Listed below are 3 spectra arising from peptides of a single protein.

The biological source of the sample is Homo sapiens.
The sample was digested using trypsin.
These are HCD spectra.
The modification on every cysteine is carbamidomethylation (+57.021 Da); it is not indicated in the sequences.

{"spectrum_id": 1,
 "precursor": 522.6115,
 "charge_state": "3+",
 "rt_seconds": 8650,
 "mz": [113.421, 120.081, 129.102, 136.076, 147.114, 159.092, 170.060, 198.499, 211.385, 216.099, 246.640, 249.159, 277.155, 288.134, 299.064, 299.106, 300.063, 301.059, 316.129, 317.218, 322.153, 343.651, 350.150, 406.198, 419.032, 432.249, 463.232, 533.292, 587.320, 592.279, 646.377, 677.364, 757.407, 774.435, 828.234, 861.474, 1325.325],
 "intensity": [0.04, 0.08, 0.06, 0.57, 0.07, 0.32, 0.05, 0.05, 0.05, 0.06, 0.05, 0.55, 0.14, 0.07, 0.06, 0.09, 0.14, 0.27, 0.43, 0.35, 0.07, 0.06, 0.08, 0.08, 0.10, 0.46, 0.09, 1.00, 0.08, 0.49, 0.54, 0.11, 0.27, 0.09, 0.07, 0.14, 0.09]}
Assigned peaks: 533.292 = y5 | 136.076 = Imm-Y | 249.159 = a2 | 646.377 = y6 | 592.279 = b4 | 432.249 = y4 | 316.129 = internal WE | 317.218 = y3 | 159.092 = Imm-W | 757.407 = y7-17 | 861.474 = y8 | 277.155 = b2 | 463.232 = b3 | 774.435 = y7 | 350.150 = internal YW | 322.153 = internal YW-28 | 147.114 = y1 | 288.134 = internal WE-28 | 216.099 = internal SQ | 129.102 = y1-18
Potential peptides:
1) LYWELSQLTN[Deamidated]GIK (prob. 0.99)

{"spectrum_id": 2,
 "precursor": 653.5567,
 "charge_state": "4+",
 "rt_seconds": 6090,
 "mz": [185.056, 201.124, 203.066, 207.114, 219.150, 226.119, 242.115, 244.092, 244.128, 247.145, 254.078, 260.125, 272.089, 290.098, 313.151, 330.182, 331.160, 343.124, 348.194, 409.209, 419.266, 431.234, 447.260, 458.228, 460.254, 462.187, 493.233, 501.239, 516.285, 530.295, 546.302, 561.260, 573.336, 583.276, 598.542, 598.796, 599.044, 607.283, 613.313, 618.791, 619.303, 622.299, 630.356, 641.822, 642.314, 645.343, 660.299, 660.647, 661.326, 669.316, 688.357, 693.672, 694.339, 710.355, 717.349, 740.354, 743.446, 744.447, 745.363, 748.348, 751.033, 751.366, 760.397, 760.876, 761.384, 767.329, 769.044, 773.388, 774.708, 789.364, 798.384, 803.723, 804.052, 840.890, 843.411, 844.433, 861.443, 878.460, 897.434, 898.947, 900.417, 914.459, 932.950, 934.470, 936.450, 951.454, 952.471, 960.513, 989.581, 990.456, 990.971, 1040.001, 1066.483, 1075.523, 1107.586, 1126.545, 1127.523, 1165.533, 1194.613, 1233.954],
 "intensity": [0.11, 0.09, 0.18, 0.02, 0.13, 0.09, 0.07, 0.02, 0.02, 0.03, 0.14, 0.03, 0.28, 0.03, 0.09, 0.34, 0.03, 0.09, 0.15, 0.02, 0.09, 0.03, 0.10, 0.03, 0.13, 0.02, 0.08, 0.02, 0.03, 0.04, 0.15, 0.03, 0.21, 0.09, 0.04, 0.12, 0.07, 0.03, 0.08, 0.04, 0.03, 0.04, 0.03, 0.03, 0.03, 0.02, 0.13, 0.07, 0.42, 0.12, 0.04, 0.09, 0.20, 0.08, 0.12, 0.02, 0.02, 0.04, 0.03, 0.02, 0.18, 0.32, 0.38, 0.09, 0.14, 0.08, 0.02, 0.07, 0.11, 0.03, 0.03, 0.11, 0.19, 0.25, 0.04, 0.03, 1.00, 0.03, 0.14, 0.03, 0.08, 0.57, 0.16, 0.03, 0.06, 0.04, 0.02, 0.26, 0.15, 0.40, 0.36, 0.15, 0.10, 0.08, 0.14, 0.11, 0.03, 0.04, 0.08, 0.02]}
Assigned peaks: 914.459 = y8 | 990.456 = y17^2+ | 751.366 = y20^3+ isotope | 272.089 = b3-18 | 840.890 = y14^2+ | 573.336 = y5 | 804.052 = y22^3+ isotope | 751.033 = y20^3+ | 203.066 = b2 | 932.950 = y16^2+ | 1040.001 = y18^2+ | 761.384 = y13^2+ isotope | 897.434 = y15^2+ | 460.254 = y4 | 717.349 = y19^3+ | 1126.545 = y10 | 803.723 = y22^3+ | 185.056 = b2-18 | 774.708 = b22^3+ | 693.672 = y18^3+ | 343.124 = b4-18 | 760.876 = y13^2+ | 226.119 = internal ATA-18 | 710.355 = y12^2+ | 1075.523 = y19^2+ | 660.647 = y17^3+ | 242.115 = internal SAT-18 | 688.357 = y6 | 622.299 = y16^3+ | 641.822 = y11^2+ | 260.125 = internal SAT | 290.098 = b3 | 331.160 = internal SATA | 409.209 = y7^2+ | 244.128 = internal ATA | 462.187 = b5
Potential peptides:
1) DSSATAVDAICTHRPDPEDLGLDR (prob. 0.99)

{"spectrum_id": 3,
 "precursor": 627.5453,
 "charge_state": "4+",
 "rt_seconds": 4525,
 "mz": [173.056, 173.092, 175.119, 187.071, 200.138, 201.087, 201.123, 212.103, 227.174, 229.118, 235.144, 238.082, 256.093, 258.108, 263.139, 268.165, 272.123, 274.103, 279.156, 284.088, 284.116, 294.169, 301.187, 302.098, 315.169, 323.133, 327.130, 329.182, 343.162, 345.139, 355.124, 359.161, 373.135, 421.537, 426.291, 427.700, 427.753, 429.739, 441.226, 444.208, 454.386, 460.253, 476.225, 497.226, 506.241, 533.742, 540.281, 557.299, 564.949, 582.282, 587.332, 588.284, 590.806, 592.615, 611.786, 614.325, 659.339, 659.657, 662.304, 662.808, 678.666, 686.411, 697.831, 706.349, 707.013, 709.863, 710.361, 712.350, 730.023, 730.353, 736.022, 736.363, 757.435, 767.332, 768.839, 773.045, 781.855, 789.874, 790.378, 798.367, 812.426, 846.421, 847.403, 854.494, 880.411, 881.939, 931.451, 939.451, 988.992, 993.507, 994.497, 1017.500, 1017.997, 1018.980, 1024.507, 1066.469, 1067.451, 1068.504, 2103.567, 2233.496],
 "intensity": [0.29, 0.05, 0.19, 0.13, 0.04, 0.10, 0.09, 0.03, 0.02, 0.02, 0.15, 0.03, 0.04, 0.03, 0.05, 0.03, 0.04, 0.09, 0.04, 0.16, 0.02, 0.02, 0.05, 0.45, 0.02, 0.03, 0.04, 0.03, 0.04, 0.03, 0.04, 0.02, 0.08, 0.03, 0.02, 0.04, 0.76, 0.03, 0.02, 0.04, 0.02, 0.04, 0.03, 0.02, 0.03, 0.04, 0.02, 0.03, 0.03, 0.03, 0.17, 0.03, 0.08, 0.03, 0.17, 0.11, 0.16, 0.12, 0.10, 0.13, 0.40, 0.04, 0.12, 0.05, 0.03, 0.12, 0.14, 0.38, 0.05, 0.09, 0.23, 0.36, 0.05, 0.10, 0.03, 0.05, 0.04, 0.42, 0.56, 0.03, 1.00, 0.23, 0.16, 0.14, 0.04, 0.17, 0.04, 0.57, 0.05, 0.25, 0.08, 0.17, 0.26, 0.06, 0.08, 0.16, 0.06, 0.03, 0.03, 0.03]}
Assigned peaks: 812.426 = y8 | 939.451 = y17^2+ | 790.378 = y14^2+ isotope | 302.098 = b3 | 789.874 = y14^2+ | 678.666 = y19^3+ | 712.350 = y20^3+ | 736.363 = y21^3+ isotope | 173.056 = b2 | 1017.997 = y19^2+ isotope | 846.421 = y15^2+ | 736.022 = y21^3+ | 175.119 = y1 | 881.939 = y16^2+ | 1017.500 = y19^2+ | 659.339 = y12^2+ | 284.088 = b3-18 | 710.361 = y13^2+ isotope | 187.071 = internal GE | 709.863 = y13^2+ | 659.657 = y18^3+ | 614.325 = y6 | 201.087 = internal EA | 274.103 = a3 | 201.123 = internal LD-28 | 1024.507 = y10 | 373.135 = b4 | 590.806 = y11^2+ | 173.092 = internal AT | 988.992 = y18^2+ | 343.162 = internal GVDA | 272.123 = internal GVD | 279.156 = y5^2+ | 460.253 = y4 | 781.855 = b15-18^2+ | 355.124 = b4-18 | 212.103 = internal GPG | 588.284 = y16^3+ | 268.165 = internal PGL | 258.108 = internal GEA | 557.299 = y5 | 329.182 = internal ATGV | 345.139 = a4 | 540.281 = y5-17 | 294.169 = internal HR | 229.118 = internal LD
Potential peptides:
1) DGEATGVDAICTHRPDPTGPGLDR (prob. 0.99)

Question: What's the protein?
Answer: Mucin-16 (MUC16, Q8WXI7).